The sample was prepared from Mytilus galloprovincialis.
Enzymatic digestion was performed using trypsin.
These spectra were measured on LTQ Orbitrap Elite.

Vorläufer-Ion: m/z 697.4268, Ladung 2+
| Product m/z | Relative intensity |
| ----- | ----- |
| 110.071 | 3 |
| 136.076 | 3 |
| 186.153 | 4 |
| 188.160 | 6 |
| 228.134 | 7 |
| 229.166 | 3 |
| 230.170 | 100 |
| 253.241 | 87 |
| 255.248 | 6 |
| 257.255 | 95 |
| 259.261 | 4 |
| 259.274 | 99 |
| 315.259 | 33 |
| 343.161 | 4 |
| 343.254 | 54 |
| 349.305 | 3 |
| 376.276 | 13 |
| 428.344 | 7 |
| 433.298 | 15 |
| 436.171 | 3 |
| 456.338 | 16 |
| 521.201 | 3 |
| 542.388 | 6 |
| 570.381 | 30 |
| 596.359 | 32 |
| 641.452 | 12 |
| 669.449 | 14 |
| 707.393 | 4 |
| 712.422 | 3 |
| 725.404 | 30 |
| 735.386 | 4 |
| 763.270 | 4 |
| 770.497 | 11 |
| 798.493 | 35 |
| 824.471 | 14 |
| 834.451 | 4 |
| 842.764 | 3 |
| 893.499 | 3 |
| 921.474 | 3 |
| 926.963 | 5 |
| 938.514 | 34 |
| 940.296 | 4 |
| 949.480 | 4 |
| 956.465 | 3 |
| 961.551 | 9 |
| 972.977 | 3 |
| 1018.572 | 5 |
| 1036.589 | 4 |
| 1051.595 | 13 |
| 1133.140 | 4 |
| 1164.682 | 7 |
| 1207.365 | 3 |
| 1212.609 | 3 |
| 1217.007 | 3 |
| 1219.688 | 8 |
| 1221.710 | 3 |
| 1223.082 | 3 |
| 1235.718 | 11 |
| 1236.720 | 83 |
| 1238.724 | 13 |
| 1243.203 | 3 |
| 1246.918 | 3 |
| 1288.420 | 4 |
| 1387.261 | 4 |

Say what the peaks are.
376.28,y1 +K[TMT6plex]
433.30,y2 +G
596.36,y3 +Y
725.40,y4 +E
824.47,y5 +V
938.51,y6 +N
1051.60,y7 +I
343.25,b1 +[TMT6plex]-L
456.34,b2 +I
570.38,b3 +N
669.45,b4 +V
798.49,b5 +E
961.55,b6 +Y
1018.57,b7 +G
707.39,y4-H2O
315.26,a1
428.34,a2
542.39,a3
641.45,a4
770.50,a5
343.16,NVE internal
136.08,immonium Y
230.17,tag ion

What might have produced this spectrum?
[TMT6plex]-LINVEYGK[TMT6plex] (high, 99%)

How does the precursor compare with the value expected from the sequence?
The calculated m/z equals 697.4264; accordingly, the error equals +0.6 ppm.

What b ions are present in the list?
b1, b2, b3, b4, b5, b6 and b7.